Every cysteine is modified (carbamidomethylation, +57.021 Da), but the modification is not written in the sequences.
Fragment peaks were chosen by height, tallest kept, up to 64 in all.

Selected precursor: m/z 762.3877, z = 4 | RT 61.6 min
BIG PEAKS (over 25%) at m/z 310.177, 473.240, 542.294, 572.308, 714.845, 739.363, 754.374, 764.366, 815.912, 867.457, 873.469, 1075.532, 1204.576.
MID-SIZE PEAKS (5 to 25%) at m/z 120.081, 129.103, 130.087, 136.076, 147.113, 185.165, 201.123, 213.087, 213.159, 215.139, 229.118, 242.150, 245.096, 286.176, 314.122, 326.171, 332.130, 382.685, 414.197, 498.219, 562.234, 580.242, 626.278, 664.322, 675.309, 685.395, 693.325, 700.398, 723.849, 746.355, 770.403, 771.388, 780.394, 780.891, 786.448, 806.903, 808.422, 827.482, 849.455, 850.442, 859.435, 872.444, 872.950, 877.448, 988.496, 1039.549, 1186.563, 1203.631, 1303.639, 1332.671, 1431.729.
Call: KLQGDPDLPM[Oxidation]SFTLAIVESDSTIVYYK (99%)
Modified residues: oxidation on M10
Formula: C138H216N30O45S
Matched intensity: 78%
Backbone bonds with an ion: 17 of 26
Protein match: tRNA-splicing endonuclease subunit Sen15 (TSEN15, Q8WW01)
Protein positions: 128-154
Species: Homo sapiens
Neutral mass: 3045.522 Da
Annotation:
- 147.113: y1
- 310.177: y2
- 473.240: y3
- 572.308: y4
- 685.395: y5
- 786.448: y6
- 873.469: y7
- 988.496: y8
- 1075.532: y9
- 1204.576: y10
- 1303.639: y11
- 542.294: b5
- 754.374: b7
- 867.457: b8
- 723.849: b13++
- 780.394: b14++
- 815.912: b15++
- 129.103: y1-H2O
- 130.087: y1-NH3
- 1186.563: y10-H2O
- 849.455: b8-H2O
- 664.322: b12-H2O++
- 714.845: b13-H2O++
- 771.388: b14-H2O++
- 806.903: b15-H2O++
- 185.165: internal IV-CO
- 201.123: internal DL-CO
- 213.087: internal DP
- 213.159: internal IV
- 215.139: internal TL
- 229.118: internal DL
- 242.150: internal LQ
- 245.096: internal PM[Oxidation]
- 286.176: internal TLA
- 326.171: internal PDL
- 332.130: internal PM[Oxidation]S
- 414.197: internal LQGD
- 580.242: internal PM[Oxidation]SFT
- 693.325: internal PM[Oxidation]SFTL
- 120.081: imm. F
- 136.076: imm. Y
- 780.891: b14++ isotope

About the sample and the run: The sample derives from Homo sapiens. Proteins were subjected to digestion with trypsin. Fragmented using HCD.